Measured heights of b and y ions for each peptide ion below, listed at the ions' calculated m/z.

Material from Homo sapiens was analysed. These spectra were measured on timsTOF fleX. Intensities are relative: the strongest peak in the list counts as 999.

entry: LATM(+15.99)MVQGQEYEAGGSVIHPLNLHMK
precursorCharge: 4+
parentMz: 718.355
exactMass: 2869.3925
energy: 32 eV
mz_array: [801.925, 848.400, 852.476, 883.456, 947.978, 976.459, 989.535, 1040.518, 1102.619, 1105.502]
intensity_array: [702, 187, 765, 390, 999, 890, 812, 812, 390, 172]
ann: ["y15^2", "b8", "y7", "y16^2", "y17^2", "b9", "y8", "y19^2", "y9", "b10"]

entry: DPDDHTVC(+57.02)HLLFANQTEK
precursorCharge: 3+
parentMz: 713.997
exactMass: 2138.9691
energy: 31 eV
mz_array: [837.410, 906.939, 940.346, 950.494, 964.452, 997.439, 1063.578, 1077.405]
intensity_array: [164, 884, 802, 999, 868, 884, 901, 442]
ann: ["y7", "y15^2", "b8", "y8", "y16^2", "b17^2", "y9", "b9"]

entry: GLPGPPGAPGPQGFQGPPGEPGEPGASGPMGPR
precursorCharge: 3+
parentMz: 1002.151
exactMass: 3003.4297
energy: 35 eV
mz_array: [795.372, 887.912, 926.451, 989.957, 1026.537, 1083.558, 1179.550, 1209.568, 1340.632]
intensity_array: [264, 333, 459, 276, 368, 551, 999, 287, 758]
ann: ["y17^2", "y19^2", "y10", "y21^2", "b12", "b13", "y25^2", "y13", "y29^2"]